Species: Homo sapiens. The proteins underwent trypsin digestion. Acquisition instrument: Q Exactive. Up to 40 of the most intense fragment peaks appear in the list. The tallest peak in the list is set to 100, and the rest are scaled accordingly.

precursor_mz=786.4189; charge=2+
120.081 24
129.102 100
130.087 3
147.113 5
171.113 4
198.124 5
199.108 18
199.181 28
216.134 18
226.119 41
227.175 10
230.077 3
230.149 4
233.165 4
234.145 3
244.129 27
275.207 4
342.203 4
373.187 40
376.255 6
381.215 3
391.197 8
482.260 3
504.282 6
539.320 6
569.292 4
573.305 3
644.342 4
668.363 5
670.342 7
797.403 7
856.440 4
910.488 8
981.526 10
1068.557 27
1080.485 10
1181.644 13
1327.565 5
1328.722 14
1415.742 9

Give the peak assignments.
147.11 [y1 +K], 275.21 [y2 +K], 376.26 [y3 +T], 539.32 [y4 +Y], 668.36 [y5 +E], 797.40 [y6 +E], 910.49 [y7 +L], 981.53 [y8 +A], 1068.56 [y9 +S], 1181.64 [y10 +L], 1328.72 [y11 +F], 1415.74 [y12 +S], 244.13 [b2 +(cam)-VS], 391.20 [b3 +F], 504.28 [b4 +L], 130.09 [y1-NH3], 482.26 [y8-H2O^2], 226.12 [b2-H2O], 373.19 [b3-H2O], 573.31 [b5-H2O], 644.34 [b6-H2O], 129.10 [a1], 216.13 [a2], 230.15 [internal-TK], 120.08 [immonium F]

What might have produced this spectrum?
(cam)-VSFLSALEEYTKK
Confidence in the match: highly likely

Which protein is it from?
Apolipoprotein A-I (APOA1, P02647), residues 251 to 263.